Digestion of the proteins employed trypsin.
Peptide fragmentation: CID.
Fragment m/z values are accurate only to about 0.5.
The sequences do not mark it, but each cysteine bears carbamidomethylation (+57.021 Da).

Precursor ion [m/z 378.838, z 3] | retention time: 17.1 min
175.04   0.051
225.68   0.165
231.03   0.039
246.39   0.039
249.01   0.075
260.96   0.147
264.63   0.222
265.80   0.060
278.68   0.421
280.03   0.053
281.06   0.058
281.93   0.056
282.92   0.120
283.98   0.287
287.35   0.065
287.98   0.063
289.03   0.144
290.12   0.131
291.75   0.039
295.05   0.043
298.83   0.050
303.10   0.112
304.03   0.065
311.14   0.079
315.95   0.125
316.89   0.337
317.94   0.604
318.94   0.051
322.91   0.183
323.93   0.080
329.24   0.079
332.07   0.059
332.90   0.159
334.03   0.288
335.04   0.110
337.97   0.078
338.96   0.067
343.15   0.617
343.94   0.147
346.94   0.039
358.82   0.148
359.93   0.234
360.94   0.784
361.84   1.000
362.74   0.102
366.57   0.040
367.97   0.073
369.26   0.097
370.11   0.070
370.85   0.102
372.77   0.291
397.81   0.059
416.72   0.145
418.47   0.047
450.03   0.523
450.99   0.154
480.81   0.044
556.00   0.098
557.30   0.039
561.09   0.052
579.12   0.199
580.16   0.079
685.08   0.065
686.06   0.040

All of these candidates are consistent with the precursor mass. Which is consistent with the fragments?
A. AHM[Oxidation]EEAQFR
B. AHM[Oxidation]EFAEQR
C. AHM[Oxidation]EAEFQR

Candidate C, AHM[Oxidation]EAEFQR. Matched fragment ions of the b and y series: 7 for A, 5 for B and 12 for C.

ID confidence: 90%
Ion assignments: 343.15 -> b6 2+, 450.03 -> y3, 278.68 -> b5 2+, 579.12 -> y4, 225.68 -> y3 2+, 450.99 -> y3 isotope, 416.72 -> b7 2+, 303.10 -> y2, 580.16 -> y4 isotope, 175.04 -> y1, 480.81 -> b8 2+